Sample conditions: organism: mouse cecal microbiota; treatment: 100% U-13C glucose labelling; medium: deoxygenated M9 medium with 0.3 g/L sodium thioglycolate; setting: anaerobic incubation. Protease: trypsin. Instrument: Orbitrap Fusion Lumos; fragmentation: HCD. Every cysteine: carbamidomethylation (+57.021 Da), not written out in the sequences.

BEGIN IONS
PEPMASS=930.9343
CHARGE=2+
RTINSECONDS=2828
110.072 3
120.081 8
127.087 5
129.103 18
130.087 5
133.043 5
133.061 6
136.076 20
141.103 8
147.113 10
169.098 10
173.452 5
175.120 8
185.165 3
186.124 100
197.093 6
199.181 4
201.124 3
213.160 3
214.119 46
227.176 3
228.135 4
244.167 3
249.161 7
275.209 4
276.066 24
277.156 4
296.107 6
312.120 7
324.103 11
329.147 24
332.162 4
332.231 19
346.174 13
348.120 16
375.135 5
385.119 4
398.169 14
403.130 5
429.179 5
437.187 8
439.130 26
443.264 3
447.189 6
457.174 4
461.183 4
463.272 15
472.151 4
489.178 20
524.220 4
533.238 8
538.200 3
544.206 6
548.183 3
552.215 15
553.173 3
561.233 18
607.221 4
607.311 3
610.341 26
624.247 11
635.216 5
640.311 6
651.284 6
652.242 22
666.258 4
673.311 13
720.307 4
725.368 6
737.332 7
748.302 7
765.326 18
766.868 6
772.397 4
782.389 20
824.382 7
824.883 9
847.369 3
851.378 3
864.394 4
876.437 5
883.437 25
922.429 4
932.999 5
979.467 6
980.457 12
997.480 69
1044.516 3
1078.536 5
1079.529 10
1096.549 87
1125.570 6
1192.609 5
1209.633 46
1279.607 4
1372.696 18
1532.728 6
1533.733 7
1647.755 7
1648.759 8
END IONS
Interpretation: NVDCYIVNTGDFMGKK
Confidence: 0.99
Alternative assignments: none close
Elemental formula: C80H125N21O26S2 | Theoretical neutral mass: 1859.8546 Da | Error: -0.3 ppm | Intensity explained: 78% | Bonds covered: 14 of 15 | Precursor neutral mass: 1859.854 Da | Residues the ladder does not order: N1-V2
Assigned peaks:
* 120.081 = immonium F
* 129.103 = y1-H2O
* 130.087 = y1-NH3
* 133.043 = immonium C(cam)
* 136.076 = immonium Y
* 147.113 = y1
* 185.165 = IV-CO internal
* 186.124 = a2
* 197.093 = b2-NH3
* 213.160 = IV internal
* 214.119 = b2
* 249.161 = YI-CO internal
* 275.209 = y2
* 276.066 = DC internal
* 277.156 = YI internal
* 296.107 = CY-CO internal
* 312.120 = b3-NH3
* 324.103 = CY internal
* 329.147 = b3
* 332.231 = y3
* 375.135 = VDC internal
* 437.187 = CYI internal
* 439.130 = DCY internal
* 461.183 = a4
* 463.272 = y4
* 472.151 = b4-NH3
* 489.178 = b4
* 538.200 = VDCY internal
* 552.215 = DCYI internal
* 610.341 = y5
* 624.247 = a5
* 635.216 = b5-NH3
* 652.242 = b5
* 725.368 = y6
* 737.332 = a6
* 748.302 = b6-NH3
* 765.326 = b6
* 766.868 = y13++
* 782.389 = y7
* 824.382 = y14++
* 824.883 = y14++ M+1
* 847.369 = b7-NH3
* 864.394 = b7
* 883.437 = y8
* 922.429 = p-NH3++
* 979.467 = y9-H2O
* 980.457 = y9-NH3
* 997.480 = y9
* 1078.536 = y10-H2O
* 1079.529 = y10-NH3
* 1096.549 = y10
* 1192.609 = y11-NH3
* 1209.633 = y11
* 1372.696 = y12
* 1532.728 = y13
* 1533.733 = y13 M+1
* 1647.755 = y14
* 1648.759 = y14 M+1